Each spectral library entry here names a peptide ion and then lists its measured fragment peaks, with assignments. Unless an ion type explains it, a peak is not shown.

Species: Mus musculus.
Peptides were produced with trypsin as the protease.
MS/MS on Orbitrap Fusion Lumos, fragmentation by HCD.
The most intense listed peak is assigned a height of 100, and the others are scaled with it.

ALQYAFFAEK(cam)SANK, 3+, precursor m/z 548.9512
120.0820 [100] <imm. F>
129.1037 [67] <y1-H2O>
130.0878 [13] <y1-NH3>
136.0773 [34] <imm. Y>
147.1146 [16] <y1>
157.1356 [69] <a2>
185.1313 [21] <b2>
261.1556 [9] <y2>
419.2305 [15] <y4>
476.2542 [26] <b4>
604.3490 [20] <y5>
733.3934 [23] <y6>
804.4312 [49] <y7>
951.5015 [40] <y8>
1098.5736 [20] <y9>
1169.6169 [15] <y10>
Certainty: strong, 90%